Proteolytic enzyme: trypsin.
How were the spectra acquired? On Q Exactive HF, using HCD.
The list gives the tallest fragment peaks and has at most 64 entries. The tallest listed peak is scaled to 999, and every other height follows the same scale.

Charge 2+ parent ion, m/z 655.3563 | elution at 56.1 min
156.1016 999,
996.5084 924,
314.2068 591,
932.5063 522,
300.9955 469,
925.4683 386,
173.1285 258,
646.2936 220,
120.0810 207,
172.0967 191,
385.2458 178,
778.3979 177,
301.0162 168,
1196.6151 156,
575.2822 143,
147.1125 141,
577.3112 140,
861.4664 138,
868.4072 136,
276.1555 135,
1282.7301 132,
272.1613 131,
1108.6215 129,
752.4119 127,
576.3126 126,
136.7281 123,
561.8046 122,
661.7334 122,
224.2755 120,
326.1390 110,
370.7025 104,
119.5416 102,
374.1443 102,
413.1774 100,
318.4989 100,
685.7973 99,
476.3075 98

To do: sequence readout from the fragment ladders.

Charge 2+ and m/z 655.3563 put the neutral mass of the precursor at 1308.698 Da.

The y ions, taken from the C-terminus, build up from water plus a proton (19.018):
y1 147.1125: +128.0947 = K
y2 276.1555: +129.0430 = E
y? 778.3979: +502.2424 = an unresolved gap
y? 925.4683: +147.0704 = F
y? 996.5084: +71.0401 = A
y? 1196.6151: +200.1067 = possibly L/I + S, or T + V
From: last y ion; to: whole peptide (MH+); difference: 113.09 = L/I

The b series is read from the N-terminus and starts from a proton (1.007):
b? 314.2068: +313.1995 = an unresolved gap
b? 385.2458: +71.0390 = A

That gives L[200.1067]AF[502.2424]EK; these steps do not settle the rest. I and L are not distinguished.

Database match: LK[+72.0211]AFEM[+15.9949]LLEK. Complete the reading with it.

200.1067: K[+72.0211], 200.116 by calculation
502.2424: EM[+15.9949]LL, 502.246 by calculation
The whole peptide comes to 1308.700 Da, against 1308.698 measured.

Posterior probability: 90%
Fragment matches:
y8	996.51
b2	314.21
y8-CH4SO	932.51
y7	925.47
F immonium	120.08
b3	385.25
y6	778.40
y9	1196.62
y1	147.11
y7-CH4SO	861.47
y2	276.16